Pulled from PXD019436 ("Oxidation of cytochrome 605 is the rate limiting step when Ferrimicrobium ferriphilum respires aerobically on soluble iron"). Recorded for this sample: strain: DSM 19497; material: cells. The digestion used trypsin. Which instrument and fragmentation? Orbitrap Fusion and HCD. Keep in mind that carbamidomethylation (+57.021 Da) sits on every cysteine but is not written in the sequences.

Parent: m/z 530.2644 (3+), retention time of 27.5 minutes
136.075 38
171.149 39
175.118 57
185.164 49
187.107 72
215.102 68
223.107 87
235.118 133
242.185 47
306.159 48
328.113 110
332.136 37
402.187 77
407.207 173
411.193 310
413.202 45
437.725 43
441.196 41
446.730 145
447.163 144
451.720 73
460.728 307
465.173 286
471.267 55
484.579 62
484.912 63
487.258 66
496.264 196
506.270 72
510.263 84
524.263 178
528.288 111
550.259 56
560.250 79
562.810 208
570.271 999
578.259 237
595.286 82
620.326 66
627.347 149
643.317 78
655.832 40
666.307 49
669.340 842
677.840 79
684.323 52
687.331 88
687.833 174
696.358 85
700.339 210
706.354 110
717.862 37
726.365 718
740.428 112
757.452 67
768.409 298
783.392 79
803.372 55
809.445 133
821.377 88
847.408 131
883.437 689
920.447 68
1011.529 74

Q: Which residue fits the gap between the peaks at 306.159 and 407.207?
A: The difference is 101.048, which corresponds to threonine (T), residue mass 101.048.

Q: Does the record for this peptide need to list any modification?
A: No.

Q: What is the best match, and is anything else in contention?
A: HPDDLKDVVYTMR (99%)

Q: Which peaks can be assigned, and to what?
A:
- y1, 175.118
- y2, 306.159
- y3, 407.207
- y4, 570.271
- y5, 669.340
- y6, 768.409
- y7, 883.437
- y8, 1011.529
- y8^2, 506.270
- y9^2, 562.810
- y10^2, 620.326
- y11^2, 677.840
- y12^2, 726.365
- y12^3, 484.579
- b2, 235.118
- b4, 465.173
- b5, 578.259
- b6, 706.354
- b7, 821.377
- b7^2, 411.193
- b8, 920.447
- b8^2, 460.728
- b9^2, 510.263
- b3-18, 332.136
- b4-18, 447.163
- b5-18, 560.250
- b7-18, 803.372
- b7-18^2, 402.187
- b8-18^2, 451.720
- a5, 550.259
- precursor-18^3, 524.263
- DV-28 internal, 187.107
- DV internal, 215.102
- LK internal, 242.185
- PDD internal, 328.113
- PDDL internal, 441.196
- PDDLKD internal, 684.323
- immonium Y, 136.075
- y12^3 iso1, 484.912